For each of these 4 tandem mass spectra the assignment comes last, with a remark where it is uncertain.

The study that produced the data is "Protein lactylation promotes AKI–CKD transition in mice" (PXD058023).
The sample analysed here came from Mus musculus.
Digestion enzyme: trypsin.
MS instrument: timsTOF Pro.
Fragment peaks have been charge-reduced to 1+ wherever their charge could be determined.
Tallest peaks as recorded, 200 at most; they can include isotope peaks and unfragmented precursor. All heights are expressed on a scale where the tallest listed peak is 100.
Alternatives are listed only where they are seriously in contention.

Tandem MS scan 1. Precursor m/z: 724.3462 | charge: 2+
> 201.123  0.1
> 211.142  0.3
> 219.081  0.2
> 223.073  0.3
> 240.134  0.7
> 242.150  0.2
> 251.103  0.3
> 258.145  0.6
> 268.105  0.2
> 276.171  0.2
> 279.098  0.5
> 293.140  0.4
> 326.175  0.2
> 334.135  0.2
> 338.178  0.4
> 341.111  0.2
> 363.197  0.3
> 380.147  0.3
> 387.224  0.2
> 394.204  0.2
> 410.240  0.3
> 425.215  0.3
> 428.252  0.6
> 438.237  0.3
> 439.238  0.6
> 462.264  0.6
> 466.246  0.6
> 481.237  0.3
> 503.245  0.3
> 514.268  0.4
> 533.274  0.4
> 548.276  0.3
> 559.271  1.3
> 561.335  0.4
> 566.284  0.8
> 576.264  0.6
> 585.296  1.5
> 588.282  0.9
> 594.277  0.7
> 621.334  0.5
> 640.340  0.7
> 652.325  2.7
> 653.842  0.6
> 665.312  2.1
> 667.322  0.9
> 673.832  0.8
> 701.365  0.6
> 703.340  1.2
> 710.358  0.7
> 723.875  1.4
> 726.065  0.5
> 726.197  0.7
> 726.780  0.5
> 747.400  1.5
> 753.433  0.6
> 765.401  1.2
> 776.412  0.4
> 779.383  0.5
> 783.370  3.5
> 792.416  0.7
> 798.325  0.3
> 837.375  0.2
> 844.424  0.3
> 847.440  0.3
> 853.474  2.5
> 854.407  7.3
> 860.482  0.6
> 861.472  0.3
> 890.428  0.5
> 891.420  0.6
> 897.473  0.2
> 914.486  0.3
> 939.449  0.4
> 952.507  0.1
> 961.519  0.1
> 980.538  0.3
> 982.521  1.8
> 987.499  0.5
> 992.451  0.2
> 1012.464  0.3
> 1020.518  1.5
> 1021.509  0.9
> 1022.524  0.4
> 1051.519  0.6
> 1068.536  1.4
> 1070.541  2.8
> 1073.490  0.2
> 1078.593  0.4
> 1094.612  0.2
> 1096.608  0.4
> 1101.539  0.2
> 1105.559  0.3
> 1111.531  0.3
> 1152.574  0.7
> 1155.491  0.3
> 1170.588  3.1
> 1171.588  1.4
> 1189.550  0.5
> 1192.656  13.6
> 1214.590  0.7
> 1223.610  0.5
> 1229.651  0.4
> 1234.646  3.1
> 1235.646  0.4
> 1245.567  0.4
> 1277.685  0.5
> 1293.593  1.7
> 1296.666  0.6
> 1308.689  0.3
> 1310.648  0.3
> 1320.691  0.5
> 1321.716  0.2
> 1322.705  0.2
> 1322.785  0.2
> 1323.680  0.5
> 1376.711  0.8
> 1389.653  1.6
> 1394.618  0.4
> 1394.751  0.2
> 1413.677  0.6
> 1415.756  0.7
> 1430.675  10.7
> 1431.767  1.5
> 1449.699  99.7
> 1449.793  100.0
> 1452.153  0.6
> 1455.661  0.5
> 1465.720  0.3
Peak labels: 438.237 y3, 652.325 y5, 783.370 y6, 854.407 y7, 1068.536 y8, 585.296 y9^2, 279.098 b2, 380.147 b3, 594.277 b4, 665.312 b5, 258.145 y2-NH3, 837.375 y7-NH3, 1051.519 y8-NH3, 576.264 b4-H2O, 1155.491 b9-H2O, 251.103 a2, 566.284 a4
Interpretation: DYTK(hib)AMDVYQK
Match confidence: tentative, 40%
Next best: none close
Neutral mass: 1446.678 Da

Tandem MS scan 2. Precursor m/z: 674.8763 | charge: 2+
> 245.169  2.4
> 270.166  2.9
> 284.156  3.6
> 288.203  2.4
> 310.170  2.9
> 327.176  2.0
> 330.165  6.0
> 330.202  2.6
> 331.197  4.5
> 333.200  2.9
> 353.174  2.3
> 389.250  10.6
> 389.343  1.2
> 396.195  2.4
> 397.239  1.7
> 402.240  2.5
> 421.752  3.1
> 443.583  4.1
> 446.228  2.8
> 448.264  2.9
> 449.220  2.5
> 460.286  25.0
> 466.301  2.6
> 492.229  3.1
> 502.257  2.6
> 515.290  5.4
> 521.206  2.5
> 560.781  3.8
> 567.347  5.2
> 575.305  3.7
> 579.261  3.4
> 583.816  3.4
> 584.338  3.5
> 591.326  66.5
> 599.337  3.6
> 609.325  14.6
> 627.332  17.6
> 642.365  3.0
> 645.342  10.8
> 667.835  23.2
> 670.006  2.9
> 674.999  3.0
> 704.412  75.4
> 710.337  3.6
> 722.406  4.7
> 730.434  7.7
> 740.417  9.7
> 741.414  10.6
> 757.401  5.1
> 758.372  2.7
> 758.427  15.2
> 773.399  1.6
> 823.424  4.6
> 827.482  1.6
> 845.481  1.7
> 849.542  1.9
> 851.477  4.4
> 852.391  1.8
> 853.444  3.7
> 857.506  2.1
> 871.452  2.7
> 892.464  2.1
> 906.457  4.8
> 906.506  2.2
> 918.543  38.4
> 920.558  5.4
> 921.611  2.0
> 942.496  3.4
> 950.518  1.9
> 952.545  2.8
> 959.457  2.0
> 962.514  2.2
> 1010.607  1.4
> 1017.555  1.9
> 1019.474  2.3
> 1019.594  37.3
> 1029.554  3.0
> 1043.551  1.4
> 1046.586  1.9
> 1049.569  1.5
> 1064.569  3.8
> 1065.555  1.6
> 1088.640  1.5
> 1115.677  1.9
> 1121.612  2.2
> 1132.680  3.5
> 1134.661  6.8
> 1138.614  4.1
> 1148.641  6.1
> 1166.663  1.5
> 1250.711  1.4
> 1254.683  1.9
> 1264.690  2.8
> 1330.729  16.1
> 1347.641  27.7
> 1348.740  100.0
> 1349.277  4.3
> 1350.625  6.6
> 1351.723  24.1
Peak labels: 288.203 y2, 389.250 y3, 460.286 y4, 591.326 y5, 704.412 y6, 918.543 y7, 1019.594 y8, 1132.680 y9, 330.165 b3, 645.342 b5, 758.427 b6, 627.332 b5-H2O, 740.417 b6-H2O, 871.452 b7-H2O, 942.496 b8-H2O, 1043.551 b9-H2O, 730.434 a6, 1348.740 p
Interpretation: ESLTK(hib)LMATLR
Match confidence: good, 90%
Next best: none close
Mods: hydroxyisobutyrylation on K5 | Share of listed intensity explained: 56% | Bonds covered: 8 of 10 | Neutral mass: 1347.738 Da

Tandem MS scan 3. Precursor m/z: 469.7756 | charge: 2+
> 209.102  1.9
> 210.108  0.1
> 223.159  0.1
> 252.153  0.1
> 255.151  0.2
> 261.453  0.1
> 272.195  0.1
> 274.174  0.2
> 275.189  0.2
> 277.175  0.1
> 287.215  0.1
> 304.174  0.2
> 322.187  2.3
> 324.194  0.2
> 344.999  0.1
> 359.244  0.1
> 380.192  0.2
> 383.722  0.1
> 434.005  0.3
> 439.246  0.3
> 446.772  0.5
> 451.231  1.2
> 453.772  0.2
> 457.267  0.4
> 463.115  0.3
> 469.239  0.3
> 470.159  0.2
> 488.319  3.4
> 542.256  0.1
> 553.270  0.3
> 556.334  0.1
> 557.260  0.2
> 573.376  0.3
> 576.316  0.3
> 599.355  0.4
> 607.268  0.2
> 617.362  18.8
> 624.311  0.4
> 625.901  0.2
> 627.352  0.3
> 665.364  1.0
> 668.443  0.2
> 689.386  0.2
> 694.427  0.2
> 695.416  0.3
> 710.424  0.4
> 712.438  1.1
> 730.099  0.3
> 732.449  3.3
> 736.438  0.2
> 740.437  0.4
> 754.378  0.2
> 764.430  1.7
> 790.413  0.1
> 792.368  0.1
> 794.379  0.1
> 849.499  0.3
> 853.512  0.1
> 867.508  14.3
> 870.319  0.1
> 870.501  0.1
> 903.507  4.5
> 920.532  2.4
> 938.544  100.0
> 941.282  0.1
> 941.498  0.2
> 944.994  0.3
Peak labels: 488.319 y3, 617.362 y4, 867.508 y6, 209.102 b2, 322.187 b3, 451.231 b4, 665.364 b5, 764.430 b6, 599.355 y4-H2O, 712.438 y5-H2O, 849.499 y6-H2O, 304.174 b3-H2O, 736.438 a6, 938.544 p, 380.192 int(HLE), 457.267 int(LEK(hib)), 556.334 int(LEK(hib)V), 210.108 b2 13C
Interpretation: AHLEK(hib)VR
Match confidence: good, 90%
Next best: none close
Mods: hydroxyisobutyrylation on K5 | Share of listed intensity explained: 88% | Bonds covered: 6 of 6 | Neutral mass: 937.537 Da

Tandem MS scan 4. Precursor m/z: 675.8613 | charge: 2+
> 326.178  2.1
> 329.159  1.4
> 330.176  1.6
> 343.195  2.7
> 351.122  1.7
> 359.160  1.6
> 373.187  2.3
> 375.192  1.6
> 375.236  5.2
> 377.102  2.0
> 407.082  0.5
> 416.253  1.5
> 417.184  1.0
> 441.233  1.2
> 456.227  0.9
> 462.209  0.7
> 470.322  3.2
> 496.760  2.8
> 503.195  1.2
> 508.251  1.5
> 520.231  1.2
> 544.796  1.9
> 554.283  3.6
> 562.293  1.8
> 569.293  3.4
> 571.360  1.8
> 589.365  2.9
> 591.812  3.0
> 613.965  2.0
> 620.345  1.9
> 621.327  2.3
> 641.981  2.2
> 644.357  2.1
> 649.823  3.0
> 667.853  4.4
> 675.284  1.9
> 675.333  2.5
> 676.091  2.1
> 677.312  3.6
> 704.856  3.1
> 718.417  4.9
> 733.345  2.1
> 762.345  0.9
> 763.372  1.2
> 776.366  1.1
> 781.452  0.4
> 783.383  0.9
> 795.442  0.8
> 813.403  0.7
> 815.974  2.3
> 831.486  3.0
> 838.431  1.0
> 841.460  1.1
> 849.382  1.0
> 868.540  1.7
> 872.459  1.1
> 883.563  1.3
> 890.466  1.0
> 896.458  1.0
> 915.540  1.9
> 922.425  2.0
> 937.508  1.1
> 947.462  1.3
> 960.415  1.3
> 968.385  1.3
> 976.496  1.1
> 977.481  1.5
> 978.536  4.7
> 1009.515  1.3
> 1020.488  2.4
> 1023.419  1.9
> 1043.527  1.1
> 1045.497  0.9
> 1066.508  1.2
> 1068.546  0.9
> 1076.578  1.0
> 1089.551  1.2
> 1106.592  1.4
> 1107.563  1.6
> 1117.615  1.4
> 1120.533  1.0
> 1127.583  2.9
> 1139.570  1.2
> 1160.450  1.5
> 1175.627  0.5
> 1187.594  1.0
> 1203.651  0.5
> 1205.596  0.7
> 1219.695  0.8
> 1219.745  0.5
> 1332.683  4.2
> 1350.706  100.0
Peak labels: 375.236 y3, 589.365 y4, 718.417 y5, 831.486 y6, 416.253 y6^2, 978.536 y7, 1106.592 y8, 1219.695 y9, 373.187 b3, 520.231 b4, 762.345 b6, 976.496 b7, 571.360 y4-H2O, 1089.551 y8-NH3, 544.796 y8-H2O^2, 456.227 b4-CH4SO, 503.195 b4-NH3, 1045.497 b8-H2O
Interpretation: MLQM(ox)LEK(hib)SLR
Match confidence: tentative, 40%
Next best: none close
Neutral mass: 1349.708 Da